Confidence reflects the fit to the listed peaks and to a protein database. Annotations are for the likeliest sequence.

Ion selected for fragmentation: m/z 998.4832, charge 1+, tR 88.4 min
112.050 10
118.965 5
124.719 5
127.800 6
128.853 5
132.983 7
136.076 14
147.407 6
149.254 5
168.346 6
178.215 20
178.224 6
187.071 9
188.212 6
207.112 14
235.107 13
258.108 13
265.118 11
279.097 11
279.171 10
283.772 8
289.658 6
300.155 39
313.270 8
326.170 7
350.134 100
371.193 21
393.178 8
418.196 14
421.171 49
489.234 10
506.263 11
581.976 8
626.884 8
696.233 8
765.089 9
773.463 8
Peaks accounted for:
y2	279.171
b2	235.107
b3	350.134
b4	421.171
a2	207.112
a4	393.178
int. DAI	300.155
int. AIGE	371.193
immonium Y	136.076
Best candidate: AYDAIGELF
Est. probability: 95%
Mods: none; Formula: C47H67N9O15; Share of listed intensity explained: 53%; Cleavages seen: 4 of 8; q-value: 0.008; Species: Homo sapiens; Observed mass: 997.476 Da; Stretches of unproven order: A1-Y2, I5-E7, L8-F9

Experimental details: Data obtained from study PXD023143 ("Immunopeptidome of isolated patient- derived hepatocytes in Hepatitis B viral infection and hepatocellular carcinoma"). Organism of origin: Homo sapiens. Conditions of this sample: extract: HLA-I bound peptides (immunoprecipitation). No protease step here; the peptides were measured undigested. Instrument used: Orbitrap Fusion Lumos. Fragmentation used: HCD.